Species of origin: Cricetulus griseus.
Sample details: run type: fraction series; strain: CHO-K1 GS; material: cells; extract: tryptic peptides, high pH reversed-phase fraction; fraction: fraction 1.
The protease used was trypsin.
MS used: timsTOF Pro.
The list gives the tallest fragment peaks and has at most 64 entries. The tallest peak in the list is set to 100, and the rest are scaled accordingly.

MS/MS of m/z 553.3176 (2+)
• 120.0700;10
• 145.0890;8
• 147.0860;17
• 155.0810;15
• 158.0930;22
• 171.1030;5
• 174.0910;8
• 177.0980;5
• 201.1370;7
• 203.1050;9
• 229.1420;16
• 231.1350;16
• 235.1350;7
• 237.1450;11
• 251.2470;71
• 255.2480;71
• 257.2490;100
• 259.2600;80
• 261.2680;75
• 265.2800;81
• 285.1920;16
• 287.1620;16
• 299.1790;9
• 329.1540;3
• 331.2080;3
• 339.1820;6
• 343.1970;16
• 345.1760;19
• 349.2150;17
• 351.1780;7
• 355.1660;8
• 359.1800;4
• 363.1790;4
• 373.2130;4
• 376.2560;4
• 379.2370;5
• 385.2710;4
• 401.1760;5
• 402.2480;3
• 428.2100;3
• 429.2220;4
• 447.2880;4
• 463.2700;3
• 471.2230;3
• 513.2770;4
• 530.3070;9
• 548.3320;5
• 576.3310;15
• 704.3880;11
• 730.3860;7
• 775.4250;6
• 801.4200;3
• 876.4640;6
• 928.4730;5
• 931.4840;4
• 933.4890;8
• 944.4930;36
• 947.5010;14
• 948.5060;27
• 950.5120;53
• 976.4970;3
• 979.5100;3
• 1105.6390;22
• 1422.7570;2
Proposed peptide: (tmtpro)-AAEQAVGR
Conf.: 90%
Competing matches: n/a
Modifications: a TMTpro tag on the N-terminus; Error: -0.5 ppm; Intensity explained: 9%; Bond coverage: 5 of 7; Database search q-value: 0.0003
Annotation:
158.0930	y1-NH3+
331.2080	y3+
376.2560	b1+
402.2480	y4+
447.2880	b2+
513.2770	y5-NH3+
530.3070	y5+
548.3320	a3+
576.3310	b3+
704.3880	b4+
730.3860	y7+
775.4250	b5+